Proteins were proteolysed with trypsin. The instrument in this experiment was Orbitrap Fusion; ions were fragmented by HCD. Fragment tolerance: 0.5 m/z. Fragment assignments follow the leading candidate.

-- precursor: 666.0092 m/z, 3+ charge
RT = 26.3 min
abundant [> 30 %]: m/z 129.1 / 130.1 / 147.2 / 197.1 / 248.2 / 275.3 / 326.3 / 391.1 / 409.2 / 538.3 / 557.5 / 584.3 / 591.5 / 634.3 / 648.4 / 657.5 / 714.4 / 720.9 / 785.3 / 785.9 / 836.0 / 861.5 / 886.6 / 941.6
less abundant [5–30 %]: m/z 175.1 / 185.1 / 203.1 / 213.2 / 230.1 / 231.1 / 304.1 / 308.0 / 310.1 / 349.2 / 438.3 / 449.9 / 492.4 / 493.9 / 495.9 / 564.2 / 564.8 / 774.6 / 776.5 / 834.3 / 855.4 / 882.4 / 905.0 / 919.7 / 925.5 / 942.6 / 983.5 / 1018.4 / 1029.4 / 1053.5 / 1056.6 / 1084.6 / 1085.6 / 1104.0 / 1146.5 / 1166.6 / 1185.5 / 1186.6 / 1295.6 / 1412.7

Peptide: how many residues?
The peptide is 17 residues long.

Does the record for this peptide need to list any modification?
Yes. Reportable: cyclisation to pyroglutamate on the N-terminus.

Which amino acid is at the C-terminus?
K (lysine).

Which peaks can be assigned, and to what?
* 129.1 = y1-H2O
* 147.2 = y1
* 197.1 = a2
* 275.3 = y2
* 326.3 = b3
* 409.2 = b4-H2O
* 495.9 = y8++
* 538.3 = b5-H2O
* 564.8 = y9++
* 584.3 = y5
* 591.5 = y15+++
* 720.9 = y12++
* 776.5 = y13-H2O++
* 785.3 = y13++
* 834.3 = y7
* 836.0 = y14++
* 861.5 = b15++
* 886.6 = y15++
* 925.5 = b16++
* 1412.7 = b12

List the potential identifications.
#1 [Gln->pyro-Glu]-QITTELAEHRSYPPDKK (firm, 99%)

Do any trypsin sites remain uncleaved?
Missed cleavage count: 2; located after R10 and K16.

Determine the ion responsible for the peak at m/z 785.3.
mz=785.3; ion=y13++; description=the last 13 residues (ELAEHRSYPPDKK), charge 2+